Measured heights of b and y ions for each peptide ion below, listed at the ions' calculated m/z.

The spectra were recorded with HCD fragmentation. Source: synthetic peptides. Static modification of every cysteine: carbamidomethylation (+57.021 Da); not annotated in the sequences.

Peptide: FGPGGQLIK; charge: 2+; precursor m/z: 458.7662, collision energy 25
147.11	4	y(1)
205.10	7	b(2)
260.20	1	y(2)
356.72	100	y(7)++
385.23	12	y(8)++
558.36	2	y(5)
615.38	7	y(6)
712.44	13	y(7)
769.46	12	y(8)

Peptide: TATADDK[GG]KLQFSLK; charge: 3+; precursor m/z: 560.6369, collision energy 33
147.11	25	y(1)
173.09	67	b(2)
260.20	13	y(2)
274.14	6	b(3)
347.23	19	y(3)
432.27	1	y(7)++
494.30	22	y(4)
553.34	34	y(8)++
610.85	23	y(9)++
622.36	18	y(5)
668.37	43	y(10)++
703.89	42	y(11)++
735.44	28	y(6)
754.41	100	y(12)++
789.93	18	y(13)++
863.53	20	y(7)
1105.67	6	y(8)
1220.70	3	y(9)
1335.73	5	y(10)

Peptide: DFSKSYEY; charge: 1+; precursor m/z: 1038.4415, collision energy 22
263.10	4	b(2)
350.13	8	b(3)
478.23	19	b(4)
561.22	3	y(4)
565.26	31	b(5)
689.31	16	y(5)
728.33	48	b(6)
776.35	19	y(6)
857.37	100	b(7)
923.41	17	y(7)

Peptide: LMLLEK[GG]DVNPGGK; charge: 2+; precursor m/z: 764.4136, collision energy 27
147.11	7	y(1)
204.13	5	y(2)
245.13	45	b(2)
261.16	13	y(3)
358.21	100	y(4)
471.30	6	b(4)
472.25	22	y(5)
529.27	7	y(9)++
571.32	15	y(6)
585.81	28	b(9)++
600.34	6	b(5)
642.35	46	y(11)++
686.35	24	y(7)
707.87	27	y(12)++
842.48	11	b(6)
928.48	36	y(8)
957.51	5	b(7)
1056.58	13	b(8)
1057.53	54	y(9)
1170.61	66	y(10)
1283.70	27	y(11)

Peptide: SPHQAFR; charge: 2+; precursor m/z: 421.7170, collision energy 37
175.12	36	y(1)
185.09	9	b(2)
322.15	3	b(3)
322.19	8	y(2)
329.67	55	y(5)++
334.66	6	b(6)++
378.20	5	y(6)++
393.22	44	y(3)
521.28	100	y(4)
658.34	43	y(5)
668.32	1	b(6)
755.39	2	y(6)

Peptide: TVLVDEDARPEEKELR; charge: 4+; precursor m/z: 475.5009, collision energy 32
175.12	3	y(1)
201.12	15	b(2)
288.20	10	y(2)
314.21	1	b(3)
376.54	3	y(9)+++
417.25	2	y(3)
496.24	3	y(12)+++
528.79	1	y(8)++
529.27	3	y(13)+++
545.34	2	y(4)
564.31	27	y(9)++
621.83	11	y(10)++
674.38	2	y(5)
677.83	2	b(12)++
686.35	19	y(11)++
743.86	100	y(12)++
793.39	26	y(13)++
803.43	2	y(6)
900.48	3	y(7)

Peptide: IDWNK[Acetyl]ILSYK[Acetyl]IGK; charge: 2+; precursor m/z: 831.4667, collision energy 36
147.11	15	y(1)
204.13	82	y(2)
229.12	15	b(2)
317.22	72	y(3)
415.20	12	b(3)
487.32	63	y(4)
529.24	24	b(4)
650.39	34	y(5)
699.35	36	b(5)
737.42	79	y(6)
812.43	7	b(6)
850.50	100	y(7)
963.59	58	y(8)
1133.69	22	y(9)
1247.74	12	y(10)